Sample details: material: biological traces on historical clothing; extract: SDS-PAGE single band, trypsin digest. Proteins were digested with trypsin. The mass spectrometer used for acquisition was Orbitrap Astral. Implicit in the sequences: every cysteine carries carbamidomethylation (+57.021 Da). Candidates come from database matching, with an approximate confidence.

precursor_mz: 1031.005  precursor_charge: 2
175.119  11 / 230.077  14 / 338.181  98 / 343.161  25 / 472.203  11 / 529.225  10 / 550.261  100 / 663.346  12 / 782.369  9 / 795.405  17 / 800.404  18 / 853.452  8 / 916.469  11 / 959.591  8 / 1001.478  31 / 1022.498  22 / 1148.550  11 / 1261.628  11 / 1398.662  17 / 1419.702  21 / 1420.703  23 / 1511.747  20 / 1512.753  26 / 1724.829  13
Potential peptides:
1) NDIEGLGTLFSNHIPDYR: 85%
2) NDIEGLGTLFSNHLPDYR: 15%
Modifications: none
Elemental formula: C91H137N25O30
Matched intensity: 93%
Peak labels for the leading candidate:
y1 175.119
y2 338.181
y4 550.261
y5 663.346
y6 800.404
y8 1001.478
y9 1148.550
y12 1419.702
y14++ 795.405
y16++ 916.469
b2 230.077
b3 343.161
b4 472.203
b5 529.225
b13 1398.662
b14 1511.747
b8-H2O 782.369
precursor-NH3++ 1022.498
y12 iso1 1420.703
b14 iso1 1512.753